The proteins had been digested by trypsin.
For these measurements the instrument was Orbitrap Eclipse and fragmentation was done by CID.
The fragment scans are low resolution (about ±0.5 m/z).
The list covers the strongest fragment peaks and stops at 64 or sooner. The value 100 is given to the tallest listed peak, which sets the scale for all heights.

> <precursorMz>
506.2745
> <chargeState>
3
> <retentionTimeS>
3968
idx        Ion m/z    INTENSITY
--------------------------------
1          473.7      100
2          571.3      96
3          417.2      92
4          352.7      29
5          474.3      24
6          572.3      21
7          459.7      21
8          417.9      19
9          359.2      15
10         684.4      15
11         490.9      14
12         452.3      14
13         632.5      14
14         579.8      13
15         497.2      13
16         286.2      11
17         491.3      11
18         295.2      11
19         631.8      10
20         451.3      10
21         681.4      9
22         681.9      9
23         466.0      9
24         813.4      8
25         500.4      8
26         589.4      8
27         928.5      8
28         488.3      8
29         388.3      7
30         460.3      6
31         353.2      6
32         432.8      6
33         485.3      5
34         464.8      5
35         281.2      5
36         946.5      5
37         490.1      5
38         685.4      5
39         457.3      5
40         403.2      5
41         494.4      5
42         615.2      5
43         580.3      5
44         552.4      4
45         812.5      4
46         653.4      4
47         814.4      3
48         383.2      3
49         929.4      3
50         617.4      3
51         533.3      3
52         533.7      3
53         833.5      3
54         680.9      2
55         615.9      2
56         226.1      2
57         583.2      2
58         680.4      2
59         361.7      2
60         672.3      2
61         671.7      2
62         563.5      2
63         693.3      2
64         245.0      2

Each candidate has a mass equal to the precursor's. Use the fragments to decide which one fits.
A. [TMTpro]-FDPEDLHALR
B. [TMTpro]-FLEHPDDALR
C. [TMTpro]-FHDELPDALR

C, sequence [TMTpro]-FHDELPDALR. Compare the matched b and y ions: 6 for A, 11 for B and 20 for C.

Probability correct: 99%
Assignments: y5 2+ 286.2, b2 2+ 295.2, b3 2+ 352.7, y3 359.2, b4 2+ 417.2, b1 452.3, b5 2+ 473.7, y4 474.3, precursor-H2O 3+ 500.4, y9 2+ 533.3, y5 571.3, y5 isotope 572.3, b7 2+ 579.8, b2 589.4, y6 684.4, y6 isotope 685.4, y7 813.4, y7 isotope 814.4, b4 833.5, y8 928.5, y8 isotope 929.4, b5 946.5